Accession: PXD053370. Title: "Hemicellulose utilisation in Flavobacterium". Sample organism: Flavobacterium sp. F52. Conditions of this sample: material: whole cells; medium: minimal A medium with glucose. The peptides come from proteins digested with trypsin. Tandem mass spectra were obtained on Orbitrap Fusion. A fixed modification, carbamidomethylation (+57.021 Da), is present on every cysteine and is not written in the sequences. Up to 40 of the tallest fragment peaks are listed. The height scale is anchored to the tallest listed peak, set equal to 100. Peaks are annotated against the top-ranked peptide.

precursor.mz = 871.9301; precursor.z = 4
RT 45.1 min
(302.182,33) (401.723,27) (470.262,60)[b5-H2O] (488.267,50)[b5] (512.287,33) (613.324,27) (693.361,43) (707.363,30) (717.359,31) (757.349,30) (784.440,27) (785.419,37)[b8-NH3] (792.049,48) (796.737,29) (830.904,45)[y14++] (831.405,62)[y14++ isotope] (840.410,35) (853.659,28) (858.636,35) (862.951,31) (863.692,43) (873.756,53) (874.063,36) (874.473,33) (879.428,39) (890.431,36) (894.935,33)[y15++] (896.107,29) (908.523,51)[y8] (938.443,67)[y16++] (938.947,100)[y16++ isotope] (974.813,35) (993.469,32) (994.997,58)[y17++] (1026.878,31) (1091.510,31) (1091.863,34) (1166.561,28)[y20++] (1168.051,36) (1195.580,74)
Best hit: TLSSVINSFFGTNQLSQFM(+15.99)DQTNPLAEITHK
Probability correct: 0.60
Neutral mass: 3483.691 Da